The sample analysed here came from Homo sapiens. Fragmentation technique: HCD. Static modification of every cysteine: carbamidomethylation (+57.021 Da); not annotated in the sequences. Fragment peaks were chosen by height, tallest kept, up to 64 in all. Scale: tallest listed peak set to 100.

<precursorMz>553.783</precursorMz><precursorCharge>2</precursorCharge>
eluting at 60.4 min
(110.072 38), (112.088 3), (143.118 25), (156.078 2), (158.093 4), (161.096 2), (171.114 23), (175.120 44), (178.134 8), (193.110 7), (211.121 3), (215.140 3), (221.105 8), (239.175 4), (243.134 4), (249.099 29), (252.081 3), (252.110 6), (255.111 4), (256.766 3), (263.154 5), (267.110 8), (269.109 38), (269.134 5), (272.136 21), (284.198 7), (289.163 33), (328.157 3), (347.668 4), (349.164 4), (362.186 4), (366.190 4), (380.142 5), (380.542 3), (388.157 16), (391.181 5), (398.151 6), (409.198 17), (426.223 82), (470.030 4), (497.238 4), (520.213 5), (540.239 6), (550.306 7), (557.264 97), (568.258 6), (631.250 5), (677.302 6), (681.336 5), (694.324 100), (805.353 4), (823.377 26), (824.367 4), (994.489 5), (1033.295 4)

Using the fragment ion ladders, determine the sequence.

The uncharged mass of the precursor at m/z 553.783 (2+) is 1105.551 Da.

y series, reading in from the C-terminus, initial value water plus a proton (19.018):
y1 175.120: +156.102 = R
y2 289.163: +114.043 = N
y3 426.223: +137.060 = H
y4 557.264: +131.041 = M
y5 694.324: +137.060 = H
From: last y ion; to: whole peptide (MH+); difference: 412.23 = an unresolved gap

b series, reading in from the N-terminus, initial value a proton (1.007):
b2 171.114: +170.107 = perhaps A + V, or G + L/I (order unknown)
b3 284.198: +113.084 = L/I
b5 550.306: +266.108 = perhaps E + H (order unknown)
b6 681.336: +131.030 = M
Last b ion to MH+ minus water: 407.21 = an unresolved gap

From b 284.198, y 694.324 and the neutral mass: 129.04 = E

Reading, N- to C-terminus: [170.107 Da]LEHMHNR (unresolved stretches are given as masses). L = Leu or Ile.

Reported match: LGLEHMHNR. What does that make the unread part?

170.107 = LG (calculated 170.106)
Calculated mass 1105.545 Da; observed 1105.551 Da.

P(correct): 0.99
Peaks accounted for: 175.120 y1 +R, 289.163 y2 +N, 426.223 y3 +H, 557.264 y4 +M, 694.324 y5 +H, 347.668 y5^2+, 497.238 y8^2+ +GLE, 171.114 b2 +LG, 284.198 b3 +L, 550.306 b5 +EH, 681.336 b6 +M, 158.093 y1-NH3, 272.136 y2-NH3, 409.198 y3-NH3, 540.239 y4-NH3, 677.302 y5-NH3, 805.353 y6-H2O, 143.118 a2, 215.140 internal-LE-CO, 243.134 internal-LE, 249.099 internal-EH-H2O, 252.110 internal-HN, 267.110 internal-EH, 269.109 internal-HM, 380.142 internal-EHM-H2O, 398.151 internal-EHM, 520.213 internal-HMHN, 110.072 imm(H), 112.088 imm(R-NH3)